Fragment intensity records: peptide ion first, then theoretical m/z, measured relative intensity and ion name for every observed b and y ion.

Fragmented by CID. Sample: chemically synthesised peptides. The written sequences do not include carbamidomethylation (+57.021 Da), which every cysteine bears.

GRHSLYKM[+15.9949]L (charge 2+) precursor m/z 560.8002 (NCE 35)
```text
(214.130;200) <b2>
(276.156;122) <b5++>
(279.137;3493) <y2>
(342.193;85) <y5++>
(351.189;333) <b3>
(357.688;133) <b6++>
(407.232;1623) <y3>
(421.735;2385) <b7++>
(438.221;782) <b4>
(495.253;5239) <b8++>
(532.289;314) <y8++>
(551.305;5351) <b5>
(570.296;691) <y4>
(683.380;203) <y5>
(714.368;4021) <b6>
(770.412;168) <y6>
(842.463;9999) <b7>
(907.471;1116) <y7>
(989.499;34) <b8>
```

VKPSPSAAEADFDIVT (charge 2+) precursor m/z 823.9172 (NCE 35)
```text
(228.171;2) <b2>
(325.223;57) <b3>
(332.218;117) <y3>
(412.255;254) <b4>
(434.232;20) <b9++>
(447.245;188) <y4>
(509.308;101) <b5>
(527.264;259) <b11++>
(594.313;436) <y5>
(596.340;265) <b6>
(600.798;262) <b12++>
(658.312;3545) <b13++>
(667.377;635) <b7>
(709.340;218) <y6>
(714.854;7099) <b14++>
(738.414;1161) <b8>
(764.388;9999) <b15++>
(774.383;155) <y15++>
(780.377;343) <y7>
(867.457;1632) <b9>
(909.420;259) <y8>
(938.494;1103) <b10>
(980.457;253) <y9>
(1051.494;100) <y10>
(1053.521;1499) <b11>
(1138.526;83) <y11>
(1200.589;762) <b12>
(1235.579;426) <y12>
(1315.616;1350) <b13>
(1322.611;73) <y13>
(1419.664;2995) <y14>
(1428.701;2531) <b14>
(1527.769;56) <b15>
(1547.759;1) <y15>
```

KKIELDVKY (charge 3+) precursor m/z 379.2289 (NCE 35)
```text
(129.102;5122) <b2++>
(182.081;8402) <y1>
(205.126;378) <y3++>
(250.166;376) <b4++>
(257.197;312) <b2>
(262.639;792) <y4++>
(306.708;1849) <b5++>
(310.176;1813) <y2>
(319.181;2727) <y5++>
(364.221;4355) <b6++>
(370.281;3918) <b3>
(383.703;57) <y6++>
(409.245;7836) <y3>
(440.245;789) <y7++>
(477.803;9999) <b8++>
(499.324;490) <b4>
(504.292;2417) <y8++>
(524.271;7118) <y4>
(612.408;291) <b5>
(637.356;1719) <y5>
(727.435;417) <b6>
(766.398;80) <y6>
(826.503;861) <b7>
(879.482;18) <y7>
```

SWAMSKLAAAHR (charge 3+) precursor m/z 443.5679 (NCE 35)
```text
(156.593;35) <y2++>
(175.119;58) <y1>
(192.111;31) <y3++>
(227.630;114) <y4++>
(263.148;90) <y5++>
(274.119;1515) <b2>
(312.178;118) <y2>
(319.690;71) <y6++>
(345.156;255) <b3>
(346.165;88) <b6++>
(383.215;337) <y3>
(402.707;43) <b7++>
(427.254;497) <y8++>
(438.226;351) <b8++>
(454.252;423) <y4>
(473.744;59) <b9++>
(476.196;70) <b4>
(492.774;1440) <y9++>
(509.263;29) <b10++>
(525.289;257) <y5>
(528.293;9999) <y10++>
(563.228;57) <b5>
(577.792;97) <b11++>
(621.332;145) <y11++>
(638.373;101) <y6>
(691.323;54) <b6>
(766.468;4) <y7>
(804.407;69) <b7>
(853.500;30) <y8>
(875.444;58) <b8>
(946.482;7) <b9>
(984.541;6) <y9>
(1017.519;10) <b10>
```

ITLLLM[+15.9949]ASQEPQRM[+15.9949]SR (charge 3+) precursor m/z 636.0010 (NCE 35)
```text
(205.097;36) <y3++>
(215.139;651) <b2>
(262.151;54) <y2>
(283.147;195) <y4++>
(328.223;641) <b3>
(347.177;197) <y5++>
(395.703;647) <y6++>
(409.186;142) <y3>
(441.307;1250) <b4>
(460.224;720) <y7++>
(524.254;1115) <y8++>
(554.391;1183) <b5>
(565.287;7631) <y4>
(567.770;2585) <y9++>
(603.288;2042) <y10++>
(676.806;5986) <y11++>
(693.346;222) <y5>
(701.427;795) <b6>
(733.348;9691) <y12++>
(749.408;245) <b13++>
(772.464;416) <b7>
(789.890;5883) <y13++>
(790.399;5883) <y6>
(822.926;1207) <b14++>
(846.432;9999) <y14++>
(859.496;184) <b8>
(866.442;640) <b15++>
(896.956;2910) <y15++>
(919.441;63) <y7>
(987.554;259) <b9>
(1047.500;144) <y8>
(1116.597;139) <b10>
(1134.532;29) <y9>
(1465.689;8) <y12>
```